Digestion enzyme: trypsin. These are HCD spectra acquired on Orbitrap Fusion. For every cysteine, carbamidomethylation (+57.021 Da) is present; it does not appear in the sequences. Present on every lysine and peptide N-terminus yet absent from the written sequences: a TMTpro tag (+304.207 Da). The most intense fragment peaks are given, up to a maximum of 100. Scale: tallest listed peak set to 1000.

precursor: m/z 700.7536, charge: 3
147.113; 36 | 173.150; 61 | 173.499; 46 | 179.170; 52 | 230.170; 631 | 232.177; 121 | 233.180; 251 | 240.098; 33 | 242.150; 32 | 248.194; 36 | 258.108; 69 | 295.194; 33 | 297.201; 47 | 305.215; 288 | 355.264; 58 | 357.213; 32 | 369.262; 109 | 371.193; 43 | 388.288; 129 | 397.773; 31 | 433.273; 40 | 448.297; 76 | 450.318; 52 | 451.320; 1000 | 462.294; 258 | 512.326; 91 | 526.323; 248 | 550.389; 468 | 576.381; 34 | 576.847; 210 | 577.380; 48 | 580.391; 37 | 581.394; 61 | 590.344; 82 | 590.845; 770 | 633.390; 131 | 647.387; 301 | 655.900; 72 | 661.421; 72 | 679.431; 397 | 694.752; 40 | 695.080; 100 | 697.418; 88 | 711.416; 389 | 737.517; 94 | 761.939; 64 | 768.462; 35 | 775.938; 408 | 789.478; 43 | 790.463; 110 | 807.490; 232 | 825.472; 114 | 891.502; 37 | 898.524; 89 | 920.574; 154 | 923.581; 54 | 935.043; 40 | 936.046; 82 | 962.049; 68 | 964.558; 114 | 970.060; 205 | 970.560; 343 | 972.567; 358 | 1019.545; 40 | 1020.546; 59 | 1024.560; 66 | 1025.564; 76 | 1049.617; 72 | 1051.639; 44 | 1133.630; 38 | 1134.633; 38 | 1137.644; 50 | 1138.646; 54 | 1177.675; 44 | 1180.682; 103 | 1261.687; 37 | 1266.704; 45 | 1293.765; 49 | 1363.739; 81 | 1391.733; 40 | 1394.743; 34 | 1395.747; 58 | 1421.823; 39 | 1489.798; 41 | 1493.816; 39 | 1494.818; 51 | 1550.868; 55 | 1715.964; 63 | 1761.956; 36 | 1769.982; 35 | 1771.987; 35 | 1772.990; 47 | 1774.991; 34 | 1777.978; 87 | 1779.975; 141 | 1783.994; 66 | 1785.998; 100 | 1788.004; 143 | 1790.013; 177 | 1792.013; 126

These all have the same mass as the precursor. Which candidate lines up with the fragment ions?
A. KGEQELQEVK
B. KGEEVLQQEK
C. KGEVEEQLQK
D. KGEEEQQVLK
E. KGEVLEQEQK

A, namely KGEQELQEVK.

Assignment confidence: 99%
Fragment matches:
451.320	y1
590.845	b5^2
550.389	y2
775.938	b8^2
679.431	y3
711.416	b7^2
647.387	b6^2
305.215	intact tag
462.294	b3^2
526.323	b4^2
807.490	y4
920.574	y5
825.472	b9^2
790.463	y4-NH3
369.262	b1^2
1180.682	b5
695.080	parent-NH3^3
737.517	b1
1363.739	y9
1049.617	y6
661.421	y3-H2O
258.108	internal EQ
1550.868	b8
923.581	b3
1293.765	b6
1051.639	b4
1177.675	y7
789.478	y4-H2O
371.193	internal QEL
694.752	parent-H2O^3
1421.823	b7
240.098	internal EQ-H2O
242.150	internal LQ
397.773	b2^2